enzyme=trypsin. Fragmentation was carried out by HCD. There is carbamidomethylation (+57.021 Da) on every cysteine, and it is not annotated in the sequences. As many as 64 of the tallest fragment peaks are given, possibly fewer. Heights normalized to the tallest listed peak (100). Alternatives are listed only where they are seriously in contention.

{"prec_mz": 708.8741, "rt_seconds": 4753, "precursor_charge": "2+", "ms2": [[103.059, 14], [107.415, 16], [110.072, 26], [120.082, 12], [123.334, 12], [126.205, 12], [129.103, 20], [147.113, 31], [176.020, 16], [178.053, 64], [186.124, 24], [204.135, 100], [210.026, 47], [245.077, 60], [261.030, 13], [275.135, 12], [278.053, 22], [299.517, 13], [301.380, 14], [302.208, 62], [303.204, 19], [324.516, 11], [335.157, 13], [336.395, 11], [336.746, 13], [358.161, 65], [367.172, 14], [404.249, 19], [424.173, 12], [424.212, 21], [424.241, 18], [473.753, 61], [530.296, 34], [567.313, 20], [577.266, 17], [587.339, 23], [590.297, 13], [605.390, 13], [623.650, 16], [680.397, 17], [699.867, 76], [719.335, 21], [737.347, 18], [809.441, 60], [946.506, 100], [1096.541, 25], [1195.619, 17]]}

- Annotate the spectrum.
  110.072 [imm(H)], 129.103 [y1-H2O], 147.113 [y1], 186.124 [y2-H2O], 204.135 [y2], 245.077 [b2], 303.204 [y3], 358.161 [b3], 404.249 [y4], 473.753 [y8^2+], 530.296 [y9^2+], 567.313 [y5], 590.297 [b5-H2O], 680.397 [y6], 699.867 [precursor-H2O^2+], 719.335 [b6-H2O], 737.347 [b6], 809.441 [y7], 946.506 [y8], 1096.541 [b9-H2O]

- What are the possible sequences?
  {"EDLIHEIYTVGK": "near certain"}